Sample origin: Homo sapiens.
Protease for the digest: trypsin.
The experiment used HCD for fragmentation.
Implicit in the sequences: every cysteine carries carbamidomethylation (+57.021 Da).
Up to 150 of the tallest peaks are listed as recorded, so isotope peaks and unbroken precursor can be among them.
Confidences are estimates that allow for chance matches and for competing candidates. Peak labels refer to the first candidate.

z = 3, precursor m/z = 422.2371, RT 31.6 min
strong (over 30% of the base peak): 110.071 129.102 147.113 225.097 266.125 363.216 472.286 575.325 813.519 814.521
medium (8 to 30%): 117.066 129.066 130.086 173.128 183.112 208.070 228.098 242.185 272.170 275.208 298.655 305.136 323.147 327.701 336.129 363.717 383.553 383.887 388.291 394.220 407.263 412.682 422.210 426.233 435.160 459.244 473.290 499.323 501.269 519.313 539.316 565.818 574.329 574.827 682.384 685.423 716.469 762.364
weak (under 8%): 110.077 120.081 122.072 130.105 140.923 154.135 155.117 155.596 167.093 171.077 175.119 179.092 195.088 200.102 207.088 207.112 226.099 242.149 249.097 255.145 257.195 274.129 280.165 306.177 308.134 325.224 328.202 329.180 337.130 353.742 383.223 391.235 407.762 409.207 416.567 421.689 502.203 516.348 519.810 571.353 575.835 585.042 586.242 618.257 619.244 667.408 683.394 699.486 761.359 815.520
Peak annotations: 147.113: y1, 275.208: y2, 388.291: y3, 516.348: y4, 716.469: y6, 813.519: y7, 407.263: y7++, 519.313: y9++, 228.098: b2, 129.102: y1-H2O, 130.086: y1-NH3, 257.195: y2-H2O, 499.323: y4-NH3, 574.329: y10-H2O++, 574.827: y10-NH3++, 435.160: b4-NH3, 618.257: b6-H2O, 619.244: b6-NH3, 200.102: a2, 416.567: precursor-NH3+++, 329.180: internal SLQ, 426.233: internal PSLQ, 539.316: internal PSLQL, 110.071: Imm-H, 130.105: y1-H2O isotope, 407.762: y7++ isotope, 519.810: y9++ isotope, 575.325: y10-NH3++ isotope, 814.521: y7 isotope, 815.520: y7 2nd isotope
Candidate sequences:
* (+42.01)-GQSHPSLQLKK	99%
Modifications: acetylation on the N-terminus
Molecular formula: C55H93N17O17
Monoisotopic mass: 1263.6935 Da
Mass error: -3.2 ppm
Explained intensity: 47%
Observed mass: 1263.689 Da